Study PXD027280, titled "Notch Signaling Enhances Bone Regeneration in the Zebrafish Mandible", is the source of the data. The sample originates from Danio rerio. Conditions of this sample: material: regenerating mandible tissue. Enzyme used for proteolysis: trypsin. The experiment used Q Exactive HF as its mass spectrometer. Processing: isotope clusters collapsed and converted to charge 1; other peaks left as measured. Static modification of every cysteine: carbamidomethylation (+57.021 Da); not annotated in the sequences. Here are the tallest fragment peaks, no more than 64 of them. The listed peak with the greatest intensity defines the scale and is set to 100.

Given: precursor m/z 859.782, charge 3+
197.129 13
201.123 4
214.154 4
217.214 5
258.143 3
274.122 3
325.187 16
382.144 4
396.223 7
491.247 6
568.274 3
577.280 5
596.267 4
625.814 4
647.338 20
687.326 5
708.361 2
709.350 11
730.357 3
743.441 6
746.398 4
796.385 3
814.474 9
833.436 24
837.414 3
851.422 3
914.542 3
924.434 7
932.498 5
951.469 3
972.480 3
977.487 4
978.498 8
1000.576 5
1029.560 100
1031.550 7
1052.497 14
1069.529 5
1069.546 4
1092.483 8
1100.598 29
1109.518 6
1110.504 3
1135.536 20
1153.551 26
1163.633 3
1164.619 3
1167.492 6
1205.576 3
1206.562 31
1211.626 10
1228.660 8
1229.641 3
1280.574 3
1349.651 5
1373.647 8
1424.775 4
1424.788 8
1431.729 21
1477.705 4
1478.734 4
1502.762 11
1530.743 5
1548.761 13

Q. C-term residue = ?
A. K (lysine).

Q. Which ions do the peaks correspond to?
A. 197.129 is internal PV, 201.123 is internal LS, 258.143 is y(2)-18, 325.187 is internal PVQ, 396.223 is internal PVQA, 491.247 is y(4), 568.274 is b(10)-18^2+, 577.280 is b(10)^2+, 596.267 is b(5), 625.814 is b(11)^2+, 647.338 is y(6), 709.350 is b(6), 730.357 is b(13)-18^2+, 746.398 is y(7), 796.385 is b(7), 833.436 is y(8), 924.434 is b(8), 932.498 is y(9), 1029.560 is y(10), 1052.497 is b(9), 1100.598 is y(11), 1135.536 is b(10)-18, 1153.551 is b(10), 1211.626 is y(12)-17, 1228.660 is y(12), 1229.641 is y(23)-18^2+, 1349.651 is b(12), 1424.775 is y(14), 1477.705 is b(13), 1530.743 is b(14)-18, 1548.761 is b(14)

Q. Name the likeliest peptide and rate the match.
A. TEDIHLSQQTPVQAPVSVGVSQEK [highly likely, 90%]